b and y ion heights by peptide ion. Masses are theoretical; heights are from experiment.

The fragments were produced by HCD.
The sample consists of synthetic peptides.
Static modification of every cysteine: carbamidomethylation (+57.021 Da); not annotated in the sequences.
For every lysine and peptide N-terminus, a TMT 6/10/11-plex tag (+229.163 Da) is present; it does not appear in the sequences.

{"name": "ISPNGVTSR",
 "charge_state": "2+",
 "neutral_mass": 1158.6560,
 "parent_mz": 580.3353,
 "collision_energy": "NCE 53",
 "mz": [430.2863, 175.1190, 343.2543, 698.4034, 641.3820, 262.1510, 363.1987, 519.2885, 633.3315, 730.3842, 462.2671, 817.4163],
 "intensity": [100, 79, 62, 25, 20, 17, 12, 12, 6, 5, 3, 3],
 "annotation": ["b2", "y1", "b1", "b5", "b4", "y2", "y3", "y5", "y6", "y7", "y4", "y8"]}

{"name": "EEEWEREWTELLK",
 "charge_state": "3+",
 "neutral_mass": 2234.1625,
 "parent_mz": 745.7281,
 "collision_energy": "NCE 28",
 "mz": [817.3702, 376.2757, 809.9432, 652.3822, 602.4438, 489.3598, 938.9858, 832.5341, 617.2980, 932.4199, 873.9122, 930.4543, 803.3773, 544.7642, 609.2855, 1018.6135, 359.2128, 731.4865, 1147.6560, 488.2554, 702.3251, 752.8489, 716.9035],
 "intensity": [100, 91, 79, 75, 70, 62, 59, 58, 57, 55, 51, 48, 46, 45, 42, 38, 31, 30, 30, 28, 23, 19, 14],
 "annotation": ["b10++", "y1", "y10++", "y8++", "y3", "y2", "y12++", "y5", "b3", "b5", "b11++", "b12++", "b4", "b6++", "b7++", "y6", "b1", "y4", "y7", "b2", "b8++", "b9++", "y9++"]}

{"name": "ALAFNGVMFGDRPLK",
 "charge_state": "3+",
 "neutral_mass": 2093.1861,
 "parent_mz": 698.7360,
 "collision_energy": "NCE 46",
 "mz": [301.2073, 485.3285, 414.2914, 586.4125, 376.2757, 803.4613, 632.3969, 746.4398, 489.3598, 371.7605, 742.5137, 902.5297, 1192.6710, 914.5621, 1348.7609, 1061.6305, 293.7099, 1033.5702, 1462.8038, 1352.6870, 1609.8722, 457.7847, 531.3189, 596.8391, 674.8841, 731.9055, 840.9583, 1680.9093],
 "intensity": [100, 85, 70, 68, 62, 55, 36, 25, 17, 16, 15, 15, 9, 6, 6, 5, 4, 4, 4, 3, 3, 2, 2, 2, 2, 2, 2, 1],
 "annotation": ["b1", "b3", "b2", "y3", "y1", "b6", "b4", "b5", "y2", "y4++", "y4", "b7", "y8", "y6", "y10", "y7", "y3++", "b8", "y11", "b11", "y12", "y6++", "y7++", "y8++", "y10++", "y11++", "y13++", "y13"]}

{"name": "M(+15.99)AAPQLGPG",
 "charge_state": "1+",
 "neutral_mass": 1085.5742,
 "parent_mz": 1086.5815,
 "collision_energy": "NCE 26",
 "mz": [519.2798, 857.4752, 568.3090, 914.4967, 744.3912, 448.2427, 639.3461, 377.2056, 710.3832, 343.1976, 616.3326, 173.0921, 1011.5494, 471.2562],
 "intensity": [100, 66, 54, 47, 30, 12, 9, 8, 4, 3, 3, 2, 2, 1],
 "annotation": ["b3", "b6", "y6", "b7", "b5", "b2", "y7", "b1", "y8", "y4", "b4", "y2", "b8", "y5"]}

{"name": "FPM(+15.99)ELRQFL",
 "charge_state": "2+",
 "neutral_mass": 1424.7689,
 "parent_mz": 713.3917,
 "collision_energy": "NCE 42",
 "mz": [377.2386, 676.4141, 563.3300, 279.1703, 805.4567, 750.3694, 132.1019, 474.2914, 621.3268, 510.2809, 407.2289, 863.4534, 1019.5546, 1049.5448, 952.4921],
 "intensity": [100, 43, 18, 11, 11, 9, 7, 5, 5, 4, 3, 3, 3, 3, 1],
 "annotation": ["b1", "y5", "y4", "y2", "y6", "b4", "y1", "b2", "b3", "b6++", "y3", "b5", "b6", "y8", "y7"]}

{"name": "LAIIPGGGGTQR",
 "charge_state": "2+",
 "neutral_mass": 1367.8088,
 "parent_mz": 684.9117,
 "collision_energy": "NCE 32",
 "mz": [729.3638, 640.4595, 527.3754, 1026.5691, 414.2914, 343.2543, 842.4479, 955.5320, 175.1190, 1194.7043, 632.3110, 1066.6458, 965.5981, 365.1855, 575.2896, 794.5338, 851.5552, 908.5767, 303.1775],
 "intensity": [100, 79, 64, 45, 41, 37, 32, 23, 14, 5, 4, 4, 3, 2, 2, 2, 2, 2, 1],
 "annotation": ["y8", "b4", "b3", "y11", "b2", "b1", "y9", "y10", "y1", "b11", "y7", "b10", "b9", "y8++", "y6", "b6", "b7", "b8", "y2"]}

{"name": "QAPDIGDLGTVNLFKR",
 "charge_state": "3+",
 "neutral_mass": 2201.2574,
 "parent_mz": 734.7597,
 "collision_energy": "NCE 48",
 "mz": [358.2288, 429.2659, 641.3456, 175.1190, 926.4781, 120.0811, 638.9006, 906.5723, 1163.7098, 532.3768, 679.4453, 754.4297, 1276.7938, 396.7683, 453.7898, 792.5293, 811.4511, 1005.6407, 1106.6884, 340.2263, 503.3240, 526.3187, 582.3585, 781.4668, 1448.8423],
 "intensity": [100, 47, 40, 28, 14, 6, 5, 4, 4, 3, 3, 3, 3, 2, 2, 2, 2, 2, 2, 1, 1, 1, 1, 1, 1],
 "annotation": ["b1", "b2", "b4", "y1", "b7", "immonium F", "y9++", "y5", "y8", "y2", "y3", "b5", "y9", "y4++", "y5++", "y4", "b6", "y6", "y7", "y3++", "y6++", "b3", "y8++", "y12++", "y11"]}

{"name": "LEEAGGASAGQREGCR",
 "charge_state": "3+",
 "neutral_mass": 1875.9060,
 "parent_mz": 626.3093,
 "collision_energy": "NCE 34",
 "mz": [175.1190, 392.1711, 343.2543, 472.2969, 601.3395, 638.7942, 521.2137, 786.4195],
 "intensity": [100, 100, 67, 67, 67, 67, 33, 33],
 "annotation": ["y1", "y3", "b1", "b2", "b3", "y13++", "y4", "b6"]}

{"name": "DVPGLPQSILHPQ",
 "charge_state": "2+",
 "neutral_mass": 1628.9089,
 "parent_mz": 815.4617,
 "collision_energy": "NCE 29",
 "mz": [693.9008, 711.4238, 1249.7354, 244.1292, 694.3882, 444.2656, 381.1881, 1136.6512, 345.1971, 1186.6578, 1023.5672, 1386.7943, 494.2722, 742.4271, 919.4996, 936.5352, 147.0764, 598.3398],
 "intensity": [100, 87, 80, 68, 58, 43, 35, 32, 24, 19, 15, 14, 10, 10, 9, 9, 6, 6],
 "annotation": ["b11++", "b5", "b10", "y2", "y6", "b2", "y3", "b9", "b1", "y11", "b8", "b11", "y4", "b12++", "y8", "b7", "y1", "b4"]}

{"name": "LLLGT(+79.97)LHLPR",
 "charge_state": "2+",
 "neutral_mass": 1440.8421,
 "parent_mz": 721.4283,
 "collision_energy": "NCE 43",
 "mz": [343.2543, 272.1717, 456.3383, 569.4224, 175.1190, 385.2558, 522.3147, 635.3987, 626.4438],
 "intensity": [100, 73, 68, 39, 36, 23, 19, 18, 16],
 "annotation": ["b1", "y2", "b2", "b3", "y1", "y3", "y4", "y5", "b4"]}

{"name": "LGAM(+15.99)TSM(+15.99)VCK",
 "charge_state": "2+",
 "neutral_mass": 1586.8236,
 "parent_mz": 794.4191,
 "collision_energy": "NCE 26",
 "mz": [343.2543, 536.3064, 1245.5839, 376.2757, 869.4422, 471.3128, 970.4899, 719.3959, 400.2757, 1117.5253, 635.3748, 953.4634, 618.3483, 806.4280, 782.4102, 1052.5317, 1212.5624],
 "intensity": [100, 58, 50, 46, 46, 43, 42, 33, 31, 25, 24, 24, 19, 19, 18, 15, 14],
 "annotation": ["b1", "y2", "y9", "y1", "y5", "b3", "y6", "b5", "b2", "y7", "y3", "b7", "b4", "b6", "y4", "b8", "b9"]}

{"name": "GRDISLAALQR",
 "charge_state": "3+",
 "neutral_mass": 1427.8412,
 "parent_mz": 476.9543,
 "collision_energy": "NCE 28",
 "mz": [279.6635, 507.3007, 563.8427, 175.1190, 558.3358, 627.8720],
 "intensity": [100, 100, 100, 50, 50, 50],
 "annotation": ["b3++", "b8++", "b9++", "y1", "y5", "b10++"]}